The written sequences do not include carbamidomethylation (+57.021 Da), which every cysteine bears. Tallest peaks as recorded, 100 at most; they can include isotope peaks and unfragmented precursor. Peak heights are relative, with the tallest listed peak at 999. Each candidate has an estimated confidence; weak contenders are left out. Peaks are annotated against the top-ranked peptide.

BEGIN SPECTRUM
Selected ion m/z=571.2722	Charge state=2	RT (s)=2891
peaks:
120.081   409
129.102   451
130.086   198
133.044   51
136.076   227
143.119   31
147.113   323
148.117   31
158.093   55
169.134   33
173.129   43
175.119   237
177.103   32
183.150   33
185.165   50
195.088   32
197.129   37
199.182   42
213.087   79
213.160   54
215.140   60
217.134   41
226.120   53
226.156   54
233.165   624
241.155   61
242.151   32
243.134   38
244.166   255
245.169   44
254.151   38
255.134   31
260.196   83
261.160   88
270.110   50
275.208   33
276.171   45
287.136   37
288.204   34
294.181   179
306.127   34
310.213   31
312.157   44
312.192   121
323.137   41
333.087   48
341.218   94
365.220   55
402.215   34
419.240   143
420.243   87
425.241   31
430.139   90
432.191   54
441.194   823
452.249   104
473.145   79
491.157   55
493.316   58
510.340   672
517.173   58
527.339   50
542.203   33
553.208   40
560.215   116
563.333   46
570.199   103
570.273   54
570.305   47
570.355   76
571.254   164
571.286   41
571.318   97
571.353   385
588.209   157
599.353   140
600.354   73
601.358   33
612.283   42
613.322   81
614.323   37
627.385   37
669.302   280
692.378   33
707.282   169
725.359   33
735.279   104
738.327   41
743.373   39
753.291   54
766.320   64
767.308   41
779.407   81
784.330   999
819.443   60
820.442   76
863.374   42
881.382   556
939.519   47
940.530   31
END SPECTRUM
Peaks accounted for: 147.113 -> y1 +K; 294.181 -> y2 +F; 365.220 -> y3 +A; 452.249 -> y4 +S; 612.283 -> y5 +C; 669.302 -> y6 +G; 784.330 -> y7 +N(deam); 881.382 -> y8 +P; 441.194 -> y8 2+; 261.160 -> b2 +LF; 129.102 -> y1-H2O; 130.086 -> y1-NH3; 276.171 -> y2-H2O; 766.320 -> y7-H2O; 767.308 -> y7-NH3; 863.374 -> y8-H2O; 432.191 -> y8-H2O 2+; 233.165 -> a2; 213.087 -> int PN(deam); 270.110 -> int PN(deam)G; 333.087 -> int N(deam)GC; 430.139 -> int PN(deam)GC; 517.173 -> int PN(deam)GCS; 588.209 -> int PN(deam)GCSA; 120.081 -> immonium F; 133.044 -> immonium C(cam); 148.117 -> y1 M+1
Putative IDs:
1. LFPN(deam)GCSAFK | 99%
Chemical formula: C52H76N12O15S
Precursor mass error: +2.2 ppm
Backbone bonds with an ion: 8 of 9
From protein: Dedicator of cytokinesis protein 11 (DOCK11, Q5JSL3)
Protein's organism: Homo sapiens
Measured neutral mass: 1140.530 Da
Order not shown by the fragments: L1-F2

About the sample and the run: Sample origin: Homo sapiens. Recorded for this sample: clinical group: histologically normal; time: adult; material: CD4+ T cells; extract: basic reversed-phase peptide fractionation; method: basic reversed-phase fractionation, LTQ Orbitrap Elite; fraction: 18. Cleavage enzyme: trypsin. Fragmentation mode: HCD.